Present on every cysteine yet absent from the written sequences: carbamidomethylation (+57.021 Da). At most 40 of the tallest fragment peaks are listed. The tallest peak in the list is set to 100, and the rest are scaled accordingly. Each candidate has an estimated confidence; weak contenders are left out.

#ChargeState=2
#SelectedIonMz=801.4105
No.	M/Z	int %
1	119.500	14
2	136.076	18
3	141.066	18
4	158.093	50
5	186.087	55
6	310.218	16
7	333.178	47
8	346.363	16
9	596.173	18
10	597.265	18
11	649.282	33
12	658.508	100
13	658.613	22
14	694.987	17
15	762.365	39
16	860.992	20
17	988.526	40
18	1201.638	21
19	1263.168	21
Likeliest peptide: NANTNVIILSS(+27.99)NGEK
Confidence: very low, 20%
Not ruled out: NANTNVIILS(+27.99)SNGEK - very low, 20%
Too few site-determining ions to place the modification firmly.
Measured neutral mass: 1600.806 Da
Fragment ions for the first candidate:
186.087 → b2
158.093 → a2
333.178 → y3
988.526 → y9
762.365 → y7
649.282 → y6
1201.638 → y11
597.265 → b6-NH3

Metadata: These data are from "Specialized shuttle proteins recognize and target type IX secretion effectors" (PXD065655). Organism(s): Flavobacterium johnsoniae. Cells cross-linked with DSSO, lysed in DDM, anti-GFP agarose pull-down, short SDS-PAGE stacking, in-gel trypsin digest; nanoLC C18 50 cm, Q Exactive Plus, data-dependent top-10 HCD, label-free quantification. Sample conditions: strain: CJ1827 (streptomycin-resistant derivative of ATCC 17061); material: cell lysate; medium: Casitone Yeast Extract (CYE); extract: anti-GFP co-immunoprecipitation after DSSO cross-linking. The protease used was trypsin. Acquisition was done on Q Exactive Plus. Charge deconvolution was applied to those fragments whose charge was readable.